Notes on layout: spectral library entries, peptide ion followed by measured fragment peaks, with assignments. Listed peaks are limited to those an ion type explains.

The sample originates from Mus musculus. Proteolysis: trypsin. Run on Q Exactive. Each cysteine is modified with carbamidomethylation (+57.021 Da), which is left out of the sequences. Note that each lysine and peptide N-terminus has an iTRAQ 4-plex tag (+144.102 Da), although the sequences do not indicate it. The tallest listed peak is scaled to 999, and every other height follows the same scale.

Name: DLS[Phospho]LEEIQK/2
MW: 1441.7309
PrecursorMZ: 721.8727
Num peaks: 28
101.071 43 imm(Q)
102.055 87 imm(E)
145.109 427 tag ion
241.082 35 int EE-H2O
243.134 38 int LE
259.092 48 int EE
260.136 854 b1
274.188 34 y1-NH3
291.215 999 y1
345.225 101 a2
373.220 105 b2
401.264 171 y2-H2O
402.247 459 y2-NH3
419.273 451 y2
442.242 460 b3-H3PO4
532.358 379 y3
555.328 172 b4-H3PO4
643.391 39 y4-H2O
661.400 313 y4
672.885 547 p-H3PO4 2+
684.370 222 b5-H3PO4
790.443 180 y5
813.412 363 b6-H3PO4
903.525 93 y6
926.497 93 b7-H3PO4
972.548 207 y7-H3PO4
1054.556 41 b8-H3PO4
1085.626 154 y8-H3PO4
Reliability: near certain, 99%

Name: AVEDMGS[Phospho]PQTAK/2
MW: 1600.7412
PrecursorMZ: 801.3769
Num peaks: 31
145.109 409 tag ion
188.151 288 a1
216.146 659 b1
226.119 80 int PQ
287.220 169 a2
291.215 661 y1
315.215 344 b2
327.166 33 int PQT
362.252 510 y2
416.264 104 a3
444.259 315 b3
445.290 36 y3-H2O
463.300 451 y3
541.277 30 b4-H2O
559.285 999 b4
574.329 32 y4-NH3
591.359 81 y4
662.328 29 a5
670.401 119 y5-H2O
688.411 734 y5
690.324 169 b5
747.347 100 b6
752.393 176 p-H3PO4 2+
757.432 114 y6-H3PO4
814.456 267 y7-H3PO4
816.369 209 b7-H3PO4
913.424 31 b8-H3PO4
945.497 145 y8-H3PO4
1060.517 88 y9-H3PO4
1189.560 83 y10-H3PO4
1288.633 88 y11-H3PO4
Reliability: near certain, 99%